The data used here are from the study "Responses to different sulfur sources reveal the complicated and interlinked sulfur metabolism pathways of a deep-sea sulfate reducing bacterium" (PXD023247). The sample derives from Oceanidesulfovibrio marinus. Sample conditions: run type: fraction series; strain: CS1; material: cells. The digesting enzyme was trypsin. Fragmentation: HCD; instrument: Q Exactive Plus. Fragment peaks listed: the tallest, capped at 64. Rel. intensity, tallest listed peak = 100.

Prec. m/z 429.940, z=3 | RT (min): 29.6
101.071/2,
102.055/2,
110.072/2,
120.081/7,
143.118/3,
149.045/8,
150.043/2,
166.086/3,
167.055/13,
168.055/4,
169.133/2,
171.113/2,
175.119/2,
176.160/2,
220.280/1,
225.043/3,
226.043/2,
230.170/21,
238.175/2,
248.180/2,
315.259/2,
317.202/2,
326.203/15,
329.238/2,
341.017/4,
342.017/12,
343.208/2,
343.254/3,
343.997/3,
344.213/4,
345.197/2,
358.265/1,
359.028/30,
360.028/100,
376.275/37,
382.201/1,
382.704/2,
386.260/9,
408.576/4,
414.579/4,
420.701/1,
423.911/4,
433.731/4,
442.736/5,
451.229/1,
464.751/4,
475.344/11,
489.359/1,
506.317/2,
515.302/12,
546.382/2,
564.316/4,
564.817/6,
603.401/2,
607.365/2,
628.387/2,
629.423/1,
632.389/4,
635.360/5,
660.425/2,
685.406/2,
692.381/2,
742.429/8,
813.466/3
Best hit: [TMT6plex]-GVELGGAVK[TMT6plex] (99%)
PTMs: a TMT 6/10/11-plex tag on the N-terminus and a TMT 6/10/11-plex tag on K9 | Intensity explained: 28% | Cleavages seen: 7 of 8 | Taxon: Oceanidesulfovibrio marinus | Observed mass: 1286.798 Da | Residues the ladder does not order: G1-V2
Peak labels: 376.275 is y1 +K[TMT6plex], 475.344 is y2 +V, 238.175 is y2^2, 546.382 is y3 +A, 603.401 is y4 +G, 660.425 is y5 +G, 386.260 is b2 +[TMT6plex]-GV, 515.302 is b3 +E, 628.387 is b4 +L, 685.406 is b5 +G, 742.429 is b6 +G, 813.466 is b7 +A, 358.265 is a2, 102.055 is imm E, 230.170 is cleaved tag